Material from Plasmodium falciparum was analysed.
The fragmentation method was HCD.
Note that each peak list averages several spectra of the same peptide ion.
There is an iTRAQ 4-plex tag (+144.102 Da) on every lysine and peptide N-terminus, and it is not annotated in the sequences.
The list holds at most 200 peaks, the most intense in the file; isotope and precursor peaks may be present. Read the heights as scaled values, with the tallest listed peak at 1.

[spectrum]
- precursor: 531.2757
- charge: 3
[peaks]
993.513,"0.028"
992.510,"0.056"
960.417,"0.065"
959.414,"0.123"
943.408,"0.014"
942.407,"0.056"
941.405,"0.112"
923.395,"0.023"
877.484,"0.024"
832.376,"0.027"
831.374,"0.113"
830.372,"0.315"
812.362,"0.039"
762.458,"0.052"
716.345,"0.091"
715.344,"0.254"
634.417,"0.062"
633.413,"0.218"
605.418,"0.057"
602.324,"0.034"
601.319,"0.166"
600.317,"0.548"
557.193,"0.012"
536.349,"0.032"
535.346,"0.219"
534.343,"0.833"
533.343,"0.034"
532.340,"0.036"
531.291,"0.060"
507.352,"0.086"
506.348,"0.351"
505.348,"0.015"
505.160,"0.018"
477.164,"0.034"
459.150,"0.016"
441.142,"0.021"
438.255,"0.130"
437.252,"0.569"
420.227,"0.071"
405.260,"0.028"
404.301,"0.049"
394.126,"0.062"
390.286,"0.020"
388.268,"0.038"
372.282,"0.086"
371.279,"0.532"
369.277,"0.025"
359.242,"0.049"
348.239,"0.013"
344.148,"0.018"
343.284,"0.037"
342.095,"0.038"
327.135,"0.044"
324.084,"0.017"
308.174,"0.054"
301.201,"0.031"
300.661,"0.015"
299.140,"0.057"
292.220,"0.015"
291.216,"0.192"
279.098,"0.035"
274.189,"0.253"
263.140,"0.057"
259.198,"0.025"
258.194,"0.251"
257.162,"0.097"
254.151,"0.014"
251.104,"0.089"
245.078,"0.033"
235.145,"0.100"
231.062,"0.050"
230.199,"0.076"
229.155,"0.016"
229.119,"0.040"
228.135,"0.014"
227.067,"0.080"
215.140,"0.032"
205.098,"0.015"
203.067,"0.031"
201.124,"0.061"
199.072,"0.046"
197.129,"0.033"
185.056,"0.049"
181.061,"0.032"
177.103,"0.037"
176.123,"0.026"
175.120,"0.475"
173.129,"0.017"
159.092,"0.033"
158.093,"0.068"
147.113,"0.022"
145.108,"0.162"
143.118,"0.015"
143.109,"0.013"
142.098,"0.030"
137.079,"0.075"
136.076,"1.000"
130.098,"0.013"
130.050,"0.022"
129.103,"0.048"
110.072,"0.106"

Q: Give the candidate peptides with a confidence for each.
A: LLYVEDDYYVR
ID confidence: very high, 99%

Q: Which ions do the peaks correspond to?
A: [(136.076, "imm Y"), (137.079, "imm Y iso1"), (145.108, "cleaved tag"), (158.093, "y1-NH3"), (175.120, "y1"), (176.123, "y1 iso1"), (201.124, "int VE-CO"), (203.067, "int DD-CO"), (227.067, "int ED-H2O"), (229.119, "int VE"), (230.199, "a1"), (231.062, "int DD"), (235.145, "int YV-CO"), (245.078, "int ED"), (251.104, "int DY-CO"), (257.162, "y2-NH3"), (258.194, "b1"), (259.198, "b1 iso1"), (263.140, "int YV"), (274.189, "y2"), (279.098, "int DY"), (299.140, "int YY-CO"), (300.661, "y4++"), (327.135, "int YY"), (343.284, "a2"), (344.148, "int VED"), (371.279, "b2"), (372.282, "b2 iso1"), (394.126, "int DDY"), (420.227, "y3-NH3"), (437.252, "y3"), (438.255, "y3 iso1"), (506.348, "a3"), (507.352, "a3 iso1"), (534.343, "b3"), (535.346, "b3 iso1"), (536.349, "b3 iso2"), (557.193, "int DDYY"), (600.317, "y4"), (601.319, "y4 iso1"), (602.324, "y4 iso2"), (605.418, "a4"), (633.413, "b4"), (634.417, "b4 iso1"), (715.344, "y5"), (716.345, "y5 iso1"), (762.458, "b5"), (812.362, "y6-H2O"), (830.372, "y6"), (831.374, "y6 iso1"), (832.376, "y6 iso2"), (877.484, "b6"), (941.405, "y7-H2O"), (942.407, "y7-H2O iso1"), (943.408, "y7-H2O iso2"), (959.414, "y7"), (960.417, "y7 iso1"), (992.510, "b7"), (993.513, "b7 iso1")]

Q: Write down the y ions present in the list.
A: y1, y2, y3, y4, y5, y6 and y7.